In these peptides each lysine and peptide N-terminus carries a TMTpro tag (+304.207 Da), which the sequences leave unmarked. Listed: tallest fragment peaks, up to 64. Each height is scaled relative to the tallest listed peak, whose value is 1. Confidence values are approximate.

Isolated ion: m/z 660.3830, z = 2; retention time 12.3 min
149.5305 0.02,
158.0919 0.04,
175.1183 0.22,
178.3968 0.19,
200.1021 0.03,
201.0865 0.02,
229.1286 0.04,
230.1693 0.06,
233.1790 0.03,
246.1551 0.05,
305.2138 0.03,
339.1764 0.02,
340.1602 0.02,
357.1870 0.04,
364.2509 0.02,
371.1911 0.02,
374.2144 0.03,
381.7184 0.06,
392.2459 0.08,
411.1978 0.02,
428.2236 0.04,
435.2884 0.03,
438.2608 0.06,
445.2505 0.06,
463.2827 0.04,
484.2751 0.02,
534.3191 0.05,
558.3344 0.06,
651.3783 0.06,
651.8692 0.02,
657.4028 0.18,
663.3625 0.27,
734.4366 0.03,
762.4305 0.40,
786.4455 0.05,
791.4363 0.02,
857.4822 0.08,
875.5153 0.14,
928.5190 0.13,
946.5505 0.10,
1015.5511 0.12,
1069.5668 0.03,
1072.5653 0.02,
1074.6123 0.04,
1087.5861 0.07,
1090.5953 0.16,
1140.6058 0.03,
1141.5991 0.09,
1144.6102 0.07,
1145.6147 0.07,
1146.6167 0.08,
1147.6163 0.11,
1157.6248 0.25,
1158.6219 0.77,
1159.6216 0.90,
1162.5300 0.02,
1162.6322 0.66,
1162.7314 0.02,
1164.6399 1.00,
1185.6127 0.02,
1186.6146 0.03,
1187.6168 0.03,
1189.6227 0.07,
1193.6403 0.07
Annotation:
ion	m/z
y1 +R	175.1183
y4 +VNG	445.2505
y5 +L	558.3344
y8 +GEI	857.4822
b2 +GT	463.2827
b5 +GEI	762.4305
b6 +L	875.5153
y1-NH3	158.0919
y4-NH3	428.2236
a2	435.2884
a5	734.4366
parent-H2O^2	651.3783
parent-NH3^2	651.8692
cleaved tag	305.2138
Leading candidate: GTGEILVNGR, 0.90
Calculated mass: 1318.7530 Da; Mass error: -1.1 ppm; Intensity explained: 16%; Bond coverage: 4 of 9; Neutral mass: 1318.751 Da

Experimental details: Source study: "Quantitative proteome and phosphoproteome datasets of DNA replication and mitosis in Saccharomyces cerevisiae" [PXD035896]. The sample comes from Saccharomyces cerevisiae. The study profiles proteome and phosphoproteome changes during S-phase progression and mitotic arrest in budding yeast. Triplicate cultures were synchronized in G1 with alpha factor and released into fresh medium (harvested at 30 and 40 min, early and late S-phase) or into nocodazole (harvested at 90 min, mitotic arrest). Samples were multiplexed with TMT isobaric tags. Recorded for this sample: strain: W303; material: cells; genotype: wild type; medium: YEPD (yeast extract, peptone, glucose); method: TMT isobaric labelling. The digestion used trypsin. Fragmentation method: HCD.